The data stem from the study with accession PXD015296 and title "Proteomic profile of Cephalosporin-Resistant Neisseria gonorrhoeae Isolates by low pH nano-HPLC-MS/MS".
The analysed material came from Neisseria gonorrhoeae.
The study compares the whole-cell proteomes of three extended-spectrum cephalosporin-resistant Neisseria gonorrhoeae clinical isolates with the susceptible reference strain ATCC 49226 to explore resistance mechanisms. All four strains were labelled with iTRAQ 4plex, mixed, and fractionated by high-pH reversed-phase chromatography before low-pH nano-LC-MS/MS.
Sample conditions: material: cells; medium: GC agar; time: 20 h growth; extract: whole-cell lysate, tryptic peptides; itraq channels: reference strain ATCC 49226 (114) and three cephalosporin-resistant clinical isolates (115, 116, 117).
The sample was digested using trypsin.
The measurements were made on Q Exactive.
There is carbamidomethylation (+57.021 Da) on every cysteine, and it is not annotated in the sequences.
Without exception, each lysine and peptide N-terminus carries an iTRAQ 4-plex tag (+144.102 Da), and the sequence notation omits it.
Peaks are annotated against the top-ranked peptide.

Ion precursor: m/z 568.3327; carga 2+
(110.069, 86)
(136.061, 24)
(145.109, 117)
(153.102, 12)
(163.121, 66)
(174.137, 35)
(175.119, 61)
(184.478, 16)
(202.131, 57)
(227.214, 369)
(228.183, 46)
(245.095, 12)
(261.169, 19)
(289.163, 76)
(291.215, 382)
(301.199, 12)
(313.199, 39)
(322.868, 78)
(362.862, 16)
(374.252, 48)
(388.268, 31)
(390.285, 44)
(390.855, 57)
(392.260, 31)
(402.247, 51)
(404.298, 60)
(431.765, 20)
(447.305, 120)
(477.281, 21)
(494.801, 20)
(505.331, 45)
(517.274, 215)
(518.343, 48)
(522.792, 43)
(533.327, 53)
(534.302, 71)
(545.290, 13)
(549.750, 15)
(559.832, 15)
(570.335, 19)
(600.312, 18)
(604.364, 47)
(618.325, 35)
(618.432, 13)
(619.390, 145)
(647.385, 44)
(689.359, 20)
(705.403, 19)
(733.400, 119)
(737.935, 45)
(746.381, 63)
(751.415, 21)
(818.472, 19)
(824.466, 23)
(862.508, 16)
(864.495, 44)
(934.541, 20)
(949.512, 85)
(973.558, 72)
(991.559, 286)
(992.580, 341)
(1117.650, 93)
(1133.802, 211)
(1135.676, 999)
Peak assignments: 291.215 [y_1], 390.285 [y_2], 447.305 [y_3], 518.343 [y_4], 619.390 [y_5], 934.541 [y_8], 202.131 [b_1], 289.163 [b_2], 402.247 [b_3], 517.274 [b_4], 618.325 [b_5], 689.359 [b_6], 746.381 [b_7], 600.312 [b_5-H2O], 174.137 [a_1], 261.169 [a_2], 374.252 [a_3], 145.109 [cleaved tag]
ID: GSLDTAGVK (confidence 99%)
PTMs: only the fixed ones; Molecular formula: C43[13C]6H86N12[15N]2O16; Theoretical neutral mass: 1134.6488 Da; Precursor mass error: +1.8 ppm; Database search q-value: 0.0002; From protein: Small ribosomal subunit protein uS12 (rpsL, Q5F5S1); Organism: Neisseria gonorrhoeae; Order not fixed by the main ion series: none